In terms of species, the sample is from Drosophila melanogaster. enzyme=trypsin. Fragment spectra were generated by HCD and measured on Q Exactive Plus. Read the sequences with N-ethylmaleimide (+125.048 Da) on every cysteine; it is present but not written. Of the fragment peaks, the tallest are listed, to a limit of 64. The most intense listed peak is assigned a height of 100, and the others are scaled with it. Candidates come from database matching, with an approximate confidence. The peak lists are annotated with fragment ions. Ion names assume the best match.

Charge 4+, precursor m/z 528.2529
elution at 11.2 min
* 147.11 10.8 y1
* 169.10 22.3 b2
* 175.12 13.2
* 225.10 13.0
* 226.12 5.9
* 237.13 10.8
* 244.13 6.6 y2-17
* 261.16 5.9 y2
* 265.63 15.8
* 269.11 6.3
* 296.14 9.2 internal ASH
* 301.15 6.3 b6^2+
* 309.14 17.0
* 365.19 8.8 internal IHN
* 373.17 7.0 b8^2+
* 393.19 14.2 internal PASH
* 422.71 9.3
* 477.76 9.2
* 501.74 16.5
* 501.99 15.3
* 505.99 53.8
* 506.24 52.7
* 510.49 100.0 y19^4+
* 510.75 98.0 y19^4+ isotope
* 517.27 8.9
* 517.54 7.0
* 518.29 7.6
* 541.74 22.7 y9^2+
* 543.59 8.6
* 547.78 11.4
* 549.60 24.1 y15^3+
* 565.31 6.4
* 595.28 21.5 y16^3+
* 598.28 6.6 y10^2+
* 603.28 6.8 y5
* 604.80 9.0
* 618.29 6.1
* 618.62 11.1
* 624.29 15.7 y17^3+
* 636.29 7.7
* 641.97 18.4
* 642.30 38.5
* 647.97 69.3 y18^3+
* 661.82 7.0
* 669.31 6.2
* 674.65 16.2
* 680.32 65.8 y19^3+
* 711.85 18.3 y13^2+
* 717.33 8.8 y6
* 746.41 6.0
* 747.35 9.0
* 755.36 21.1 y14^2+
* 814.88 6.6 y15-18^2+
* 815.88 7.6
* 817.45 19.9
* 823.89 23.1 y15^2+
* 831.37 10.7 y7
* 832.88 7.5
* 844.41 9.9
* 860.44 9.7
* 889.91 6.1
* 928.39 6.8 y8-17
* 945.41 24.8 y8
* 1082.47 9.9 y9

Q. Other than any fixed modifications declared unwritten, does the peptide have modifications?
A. None to report.

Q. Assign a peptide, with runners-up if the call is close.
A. APASHHSGAVIHNNNNNNNK (0.98)